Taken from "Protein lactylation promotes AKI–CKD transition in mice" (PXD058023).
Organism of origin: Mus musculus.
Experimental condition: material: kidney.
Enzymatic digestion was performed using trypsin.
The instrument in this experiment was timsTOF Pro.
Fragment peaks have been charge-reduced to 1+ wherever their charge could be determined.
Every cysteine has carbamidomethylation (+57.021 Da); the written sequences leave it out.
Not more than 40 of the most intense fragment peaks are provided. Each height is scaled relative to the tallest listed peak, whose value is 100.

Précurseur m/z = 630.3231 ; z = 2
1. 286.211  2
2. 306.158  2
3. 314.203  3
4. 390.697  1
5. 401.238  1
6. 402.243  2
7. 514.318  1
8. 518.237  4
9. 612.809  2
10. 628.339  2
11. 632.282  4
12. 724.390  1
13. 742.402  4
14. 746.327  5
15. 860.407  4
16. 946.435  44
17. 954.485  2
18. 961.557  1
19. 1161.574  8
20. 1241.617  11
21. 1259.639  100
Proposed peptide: VK(+86.04)SINNPDMR
Match probability: 85%
Alternatives: nothing close
Elemental formula: C52H90N16O18S; Calculated monoisotopic mass: 1258.6340 Da; Mass error: -1.8 ppm; Matched intensity: 85%; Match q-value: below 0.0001; Source protein: ATP-citrate synthase (Acly, Q91V92); Location: 967-976; Species: Mus musculus; Observed mass: 1258.632 Da
Peak labels:
1259.639	prec
946.435	y8
746.327	y6
632.282	y5
518.237	y4
742.402	b6
314.203	b2
954.485	b8
306.158	y2
286.211	a2
401.238	b3
724.390	b6-H2O
514.318	b4